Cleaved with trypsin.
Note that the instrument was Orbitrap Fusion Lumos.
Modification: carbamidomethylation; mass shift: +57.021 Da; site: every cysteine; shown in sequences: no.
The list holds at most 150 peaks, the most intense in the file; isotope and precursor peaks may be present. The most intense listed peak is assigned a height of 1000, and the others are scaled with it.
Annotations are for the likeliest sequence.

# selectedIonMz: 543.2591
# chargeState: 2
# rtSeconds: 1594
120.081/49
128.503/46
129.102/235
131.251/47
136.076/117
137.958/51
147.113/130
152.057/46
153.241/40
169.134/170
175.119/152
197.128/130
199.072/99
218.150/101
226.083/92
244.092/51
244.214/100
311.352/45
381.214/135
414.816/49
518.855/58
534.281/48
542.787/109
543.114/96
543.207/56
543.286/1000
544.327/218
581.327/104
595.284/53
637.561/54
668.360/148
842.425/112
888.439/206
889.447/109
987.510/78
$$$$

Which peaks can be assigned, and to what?
mz,ion
129.102,y1-H2O
136.076,imm. Y
147.113,y1
218.150,y2
226.083,b2-H2O
244.092,b2
381.214,y3
581.327,y5
668.360,y6
842.425,y8

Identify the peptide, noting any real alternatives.
ENSSSSLYAK
Probability correct: 0.99

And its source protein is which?
Iron-sulfur flavoprotein, putative (EHI_134740, C4M023), residues 14 to 23.